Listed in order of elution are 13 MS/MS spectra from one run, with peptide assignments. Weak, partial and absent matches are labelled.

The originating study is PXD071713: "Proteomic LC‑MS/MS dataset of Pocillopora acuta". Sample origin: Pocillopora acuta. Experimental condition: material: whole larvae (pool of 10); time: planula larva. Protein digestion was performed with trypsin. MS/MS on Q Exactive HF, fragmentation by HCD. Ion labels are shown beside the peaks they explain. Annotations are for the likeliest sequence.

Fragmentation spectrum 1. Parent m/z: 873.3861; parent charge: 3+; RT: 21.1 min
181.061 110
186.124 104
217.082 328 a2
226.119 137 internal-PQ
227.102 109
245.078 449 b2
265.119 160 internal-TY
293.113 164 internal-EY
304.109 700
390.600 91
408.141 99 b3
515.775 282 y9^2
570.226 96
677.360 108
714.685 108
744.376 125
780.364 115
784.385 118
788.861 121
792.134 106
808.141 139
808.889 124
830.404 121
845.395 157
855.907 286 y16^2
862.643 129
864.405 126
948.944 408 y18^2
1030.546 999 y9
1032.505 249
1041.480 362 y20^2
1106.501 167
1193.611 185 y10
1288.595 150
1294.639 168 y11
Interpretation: DEYEGQGESGASNTYPQQCSALRK - 90%

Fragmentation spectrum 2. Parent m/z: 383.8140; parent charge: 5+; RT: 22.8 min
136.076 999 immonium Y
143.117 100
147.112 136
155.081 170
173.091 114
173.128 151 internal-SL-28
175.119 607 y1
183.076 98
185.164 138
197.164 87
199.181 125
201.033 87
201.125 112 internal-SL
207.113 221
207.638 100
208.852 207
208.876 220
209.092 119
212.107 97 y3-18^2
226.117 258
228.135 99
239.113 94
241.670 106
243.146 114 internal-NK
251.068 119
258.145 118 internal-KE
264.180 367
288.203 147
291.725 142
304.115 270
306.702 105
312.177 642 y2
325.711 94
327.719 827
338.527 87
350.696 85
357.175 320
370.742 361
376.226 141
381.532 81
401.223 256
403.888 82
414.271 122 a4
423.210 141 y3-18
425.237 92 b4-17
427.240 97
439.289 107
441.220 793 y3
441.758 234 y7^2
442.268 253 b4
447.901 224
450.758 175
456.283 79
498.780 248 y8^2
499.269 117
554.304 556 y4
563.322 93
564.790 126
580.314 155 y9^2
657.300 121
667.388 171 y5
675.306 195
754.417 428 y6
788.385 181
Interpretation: LKEAIEAYNKSLIEHR as its M+1 isotope - 99%

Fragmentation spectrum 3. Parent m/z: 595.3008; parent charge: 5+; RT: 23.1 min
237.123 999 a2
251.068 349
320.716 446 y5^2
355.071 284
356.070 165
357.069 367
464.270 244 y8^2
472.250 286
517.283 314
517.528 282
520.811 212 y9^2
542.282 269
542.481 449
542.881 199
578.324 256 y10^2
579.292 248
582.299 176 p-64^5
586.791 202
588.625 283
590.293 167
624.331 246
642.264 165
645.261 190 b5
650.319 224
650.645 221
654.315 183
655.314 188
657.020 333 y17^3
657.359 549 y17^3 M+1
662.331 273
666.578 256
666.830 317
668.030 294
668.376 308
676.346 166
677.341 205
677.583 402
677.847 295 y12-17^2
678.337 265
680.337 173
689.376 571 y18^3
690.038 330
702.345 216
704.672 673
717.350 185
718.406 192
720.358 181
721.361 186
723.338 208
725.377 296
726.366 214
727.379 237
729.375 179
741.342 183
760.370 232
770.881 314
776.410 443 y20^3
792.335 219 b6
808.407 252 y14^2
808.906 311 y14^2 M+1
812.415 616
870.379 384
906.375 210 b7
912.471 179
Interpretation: TYHNEFNPPKKPM[+15.9949]TDDITGEPLVRR as its M+1 isotope - 85%

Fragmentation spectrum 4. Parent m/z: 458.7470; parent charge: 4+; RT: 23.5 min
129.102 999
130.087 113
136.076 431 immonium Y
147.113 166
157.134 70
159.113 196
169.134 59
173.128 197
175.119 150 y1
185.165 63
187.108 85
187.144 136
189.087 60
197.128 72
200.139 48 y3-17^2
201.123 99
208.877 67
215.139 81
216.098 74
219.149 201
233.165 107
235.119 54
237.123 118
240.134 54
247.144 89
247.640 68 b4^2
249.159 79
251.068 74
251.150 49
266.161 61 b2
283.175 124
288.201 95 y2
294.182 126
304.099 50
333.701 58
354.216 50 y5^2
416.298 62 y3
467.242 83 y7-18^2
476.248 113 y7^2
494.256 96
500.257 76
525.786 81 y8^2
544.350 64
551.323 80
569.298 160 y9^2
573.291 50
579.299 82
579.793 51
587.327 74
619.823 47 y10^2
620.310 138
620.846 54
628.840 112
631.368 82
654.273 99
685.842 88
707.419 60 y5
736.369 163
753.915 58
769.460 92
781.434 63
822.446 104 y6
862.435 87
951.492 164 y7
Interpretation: HKLDVTSVEDYQKLR as its M+1 isotope - 99%

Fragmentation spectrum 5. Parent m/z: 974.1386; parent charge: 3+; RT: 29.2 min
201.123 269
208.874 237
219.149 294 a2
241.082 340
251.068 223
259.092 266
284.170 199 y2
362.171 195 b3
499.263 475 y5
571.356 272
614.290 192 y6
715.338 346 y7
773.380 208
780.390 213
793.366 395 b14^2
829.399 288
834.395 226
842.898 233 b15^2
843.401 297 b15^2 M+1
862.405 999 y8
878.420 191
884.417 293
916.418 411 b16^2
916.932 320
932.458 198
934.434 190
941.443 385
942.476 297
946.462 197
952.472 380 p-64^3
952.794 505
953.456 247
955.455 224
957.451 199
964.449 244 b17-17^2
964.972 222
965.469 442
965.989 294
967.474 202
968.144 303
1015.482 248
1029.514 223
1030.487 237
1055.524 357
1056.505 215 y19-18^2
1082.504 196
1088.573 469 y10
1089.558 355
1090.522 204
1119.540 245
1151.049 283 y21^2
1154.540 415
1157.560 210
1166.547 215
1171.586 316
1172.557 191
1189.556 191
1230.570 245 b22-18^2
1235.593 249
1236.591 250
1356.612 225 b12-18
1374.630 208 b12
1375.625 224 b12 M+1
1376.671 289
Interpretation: VFDEKNGDRPESPNVM[+15.9949]IIFTDGGTHK as its M+1 isotope - 90%

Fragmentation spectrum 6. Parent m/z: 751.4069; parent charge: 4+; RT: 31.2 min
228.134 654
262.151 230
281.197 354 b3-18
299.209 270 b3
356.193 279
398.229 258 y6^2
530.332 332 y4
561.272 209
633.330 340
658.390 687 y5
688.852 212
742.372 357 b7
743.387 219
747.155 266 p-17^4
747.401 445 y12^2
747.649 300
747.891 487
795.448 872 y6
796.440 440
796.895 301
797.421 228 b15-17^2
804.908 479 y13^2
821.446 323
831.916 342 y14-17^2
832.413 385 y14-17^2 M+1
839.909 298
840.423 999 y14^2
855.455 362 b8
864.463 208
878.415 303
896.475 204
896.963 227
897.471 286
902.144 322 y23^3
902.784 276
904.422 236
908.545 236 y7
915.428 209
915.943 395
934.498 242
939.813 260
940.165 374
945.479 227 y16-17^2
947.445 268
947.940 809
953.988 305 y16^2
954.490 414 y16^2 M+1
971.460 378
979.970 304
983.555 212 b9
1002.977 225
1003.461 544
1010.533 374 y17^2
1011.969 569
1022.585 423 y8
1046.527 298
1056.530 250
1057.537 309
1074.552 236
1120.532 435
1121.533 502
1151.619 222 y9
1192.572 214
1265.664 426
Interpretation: GKLNEAELKLNLAN[+0.9840]TQIENLHQELLR - 45%; GKLNEAELKLNLANTQ[+0.9840]IENLHQELLR - 25%; GKLNEAELKLN[+0.9840]LANTQIENLHQELLR - 20%
These differ only in where the modification sits.

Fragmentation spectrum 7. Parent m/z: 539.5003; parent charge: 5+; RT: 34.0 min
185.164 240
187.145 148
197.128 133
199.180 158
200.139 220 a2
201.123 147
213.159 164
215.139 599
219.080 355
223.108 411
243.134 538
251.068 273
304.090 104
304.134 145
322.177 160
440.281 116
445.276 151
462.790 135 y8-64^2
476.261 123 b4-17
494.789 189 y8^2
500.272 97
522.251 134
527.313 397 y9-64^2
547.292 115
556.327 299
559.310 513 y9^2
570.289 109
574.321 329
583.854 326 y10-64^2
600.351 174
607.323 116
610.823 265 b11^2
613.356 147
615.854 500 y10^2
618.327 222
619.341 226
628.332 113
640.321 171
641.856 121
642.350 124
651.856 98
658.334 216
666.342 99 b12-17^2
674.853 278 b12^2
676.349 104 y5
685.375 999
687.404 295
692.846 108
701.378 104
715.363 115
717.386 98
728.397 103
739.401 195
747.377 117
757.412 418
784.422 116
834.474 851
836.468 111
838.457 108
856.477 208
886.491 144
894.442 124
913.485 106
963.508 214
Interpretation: NIKHNGNLTLDQIIEIAKTM[+15.9949]RPR as its M+2 isotope - 85%

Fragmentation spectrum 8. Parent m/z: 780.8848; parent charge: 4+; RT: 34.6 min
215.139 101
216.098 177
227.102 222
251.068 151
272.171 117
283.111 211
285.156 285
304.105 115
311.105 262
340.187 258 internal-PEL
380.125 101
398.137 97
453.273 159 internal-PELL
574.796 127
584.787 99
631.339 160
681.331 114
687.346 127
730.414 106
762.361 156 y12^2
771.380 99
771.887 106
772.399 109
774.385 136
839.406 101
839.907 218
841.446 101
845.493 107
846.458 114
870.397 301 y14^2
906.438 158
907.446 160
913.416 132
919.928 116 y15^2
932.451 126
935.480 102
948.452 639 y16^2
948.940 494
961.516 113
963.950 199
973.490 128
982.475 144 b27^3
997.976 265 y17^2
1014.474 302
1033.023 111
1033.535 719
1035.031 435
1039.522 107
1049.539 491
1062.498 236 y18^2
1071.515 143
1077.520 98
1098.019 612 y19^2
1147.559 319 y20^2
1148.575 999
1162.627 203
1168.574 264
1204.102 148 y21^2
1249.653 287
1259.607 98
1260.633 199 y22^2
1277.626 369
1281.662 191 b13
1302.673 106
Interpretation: ASSQPELLVAEVGVSEYGEKENDDLRER as its M+1 isotope - 90%

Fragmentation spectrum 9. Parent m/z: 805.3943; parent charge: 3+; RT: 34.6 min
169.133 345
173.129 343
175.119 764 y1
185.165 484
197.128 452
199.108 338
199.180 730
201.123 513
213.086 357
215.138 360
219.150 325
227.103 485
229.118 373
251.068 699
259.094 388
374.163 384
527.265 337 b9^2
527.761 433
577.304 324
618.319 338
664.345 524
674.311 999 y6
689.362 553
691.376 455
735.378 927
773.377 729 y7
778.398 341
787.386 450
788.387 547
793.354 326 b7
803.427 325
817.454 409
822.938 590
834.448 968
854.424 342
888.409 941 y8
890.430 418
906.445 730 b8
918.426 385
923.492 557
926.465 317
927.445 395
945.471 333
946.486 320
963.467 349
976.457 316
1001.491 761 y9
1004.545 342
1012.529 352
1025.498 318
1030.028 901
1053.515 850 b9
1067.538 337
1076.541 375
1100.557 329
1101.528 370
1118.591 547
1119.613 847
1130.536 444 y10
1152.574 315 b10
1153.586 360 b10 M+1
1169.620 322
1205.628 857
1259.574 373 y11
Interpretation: RHPDADTLFVEEIDVGEESPR as its M+3 isotope - 99%

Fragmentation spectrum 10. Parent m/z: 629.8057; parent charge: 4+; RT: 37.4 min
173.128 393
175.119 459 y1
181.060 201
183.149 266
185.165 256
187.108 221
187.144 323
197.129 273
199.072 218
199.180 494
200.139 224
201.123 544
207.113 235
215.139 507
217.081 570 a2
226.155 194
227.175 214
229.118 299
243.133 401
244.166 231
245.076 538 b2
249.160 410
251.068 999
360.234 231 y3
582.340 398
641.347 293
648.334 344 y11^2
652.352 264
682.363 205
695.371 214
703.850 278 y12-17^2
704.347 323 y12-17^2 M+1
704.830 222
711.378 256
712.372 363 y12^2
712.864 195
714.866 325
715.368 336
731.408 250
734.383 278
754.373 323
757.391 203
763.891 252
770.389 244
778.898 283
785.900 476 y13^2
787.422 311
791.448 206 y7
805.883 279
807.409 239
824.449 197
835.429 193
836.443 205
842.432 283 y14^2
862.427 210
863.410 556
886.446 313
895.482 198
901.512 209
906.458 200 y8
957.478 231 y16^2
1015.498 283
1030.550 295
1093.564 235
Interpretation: DELEDTEIFQLEFDKTSDKGR as its M+1 isotope - 99%

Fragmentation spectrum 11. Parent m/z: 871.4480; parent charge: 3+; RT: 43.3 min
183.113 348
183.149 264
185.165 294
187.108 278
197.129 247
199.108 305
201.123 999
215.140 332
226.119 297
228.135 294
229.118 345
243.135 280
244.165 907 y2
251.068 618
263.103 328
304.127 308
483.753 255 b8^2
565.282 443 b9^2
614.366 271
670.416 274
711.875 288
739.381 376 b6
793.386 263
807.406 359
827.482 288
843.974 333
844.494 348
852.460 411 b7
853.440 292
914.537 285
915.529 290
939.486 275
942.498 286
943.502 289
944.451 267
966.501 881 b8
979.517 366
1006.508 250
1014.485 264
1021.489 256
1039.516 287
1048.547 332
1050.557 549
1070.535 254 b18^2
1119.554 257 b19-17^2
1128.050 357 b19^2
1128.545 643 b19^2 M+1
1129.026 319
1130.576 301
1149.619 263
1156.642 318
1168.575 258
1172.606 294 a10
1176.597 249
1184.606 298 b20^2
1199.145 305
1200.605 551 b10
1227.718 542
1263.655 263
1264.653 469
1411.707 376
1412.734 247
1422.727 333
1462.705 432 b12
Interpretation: ERPLENLNYAFDVAEKHLDIPK as its M+1 isotope - 70%

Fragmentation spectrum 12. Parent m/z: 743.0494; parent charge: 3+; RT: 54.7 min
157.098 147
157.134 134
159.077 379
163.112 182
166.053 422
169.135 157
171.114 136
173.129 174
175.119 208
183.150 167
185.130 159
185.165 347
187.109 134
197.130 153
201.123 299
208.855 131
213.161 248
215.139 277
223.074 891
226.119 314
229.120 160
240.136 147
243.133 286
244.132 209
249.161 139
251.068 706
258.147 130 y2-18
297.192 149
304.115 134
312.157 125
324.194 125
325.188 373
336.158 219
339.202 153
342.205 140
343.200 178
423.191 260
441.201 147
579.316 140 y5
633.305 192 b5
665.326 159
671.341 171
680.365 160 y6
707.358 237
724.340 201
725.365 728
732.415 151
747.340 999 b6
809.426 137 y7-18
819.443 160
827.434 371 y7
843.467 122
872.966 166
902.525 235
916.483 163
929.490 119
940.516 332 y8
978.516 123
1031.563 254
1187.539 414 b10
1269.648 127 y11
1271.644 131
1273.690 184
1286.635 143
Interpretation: RVFDDNPLDDVLFTFGVEK as its M+1 isotope - 90%

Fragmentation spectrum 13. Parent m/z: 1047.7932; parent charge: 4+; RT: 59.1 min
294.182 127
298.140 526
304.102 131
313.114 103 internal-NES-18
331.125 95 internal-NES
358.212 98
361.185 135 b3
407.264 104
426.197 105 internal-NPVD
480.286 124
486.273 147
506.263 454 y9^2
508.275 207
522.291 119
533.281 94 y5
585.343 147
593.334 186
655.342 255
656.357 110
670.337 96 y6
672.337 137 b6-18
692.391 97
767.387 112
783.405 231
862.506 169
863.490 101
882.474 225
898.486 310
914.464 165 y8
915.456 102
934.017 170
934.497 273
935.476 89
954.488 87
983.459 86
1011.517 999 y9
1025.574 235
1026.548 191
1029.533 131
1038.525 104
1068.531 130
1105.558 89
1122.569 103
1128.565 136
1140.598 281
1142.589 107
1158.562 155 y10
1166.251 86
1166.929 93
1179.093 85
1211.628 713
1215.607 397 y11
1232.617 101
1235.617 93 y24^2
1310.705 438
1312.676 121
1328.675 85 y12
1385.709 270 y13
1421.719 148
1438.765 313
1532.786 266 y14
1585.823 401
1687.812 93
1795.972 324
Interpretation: FVNESILCLQEGILRNPVDGDIGAVFGLGFPPFHGGPFR as its M+3 isotope - 85%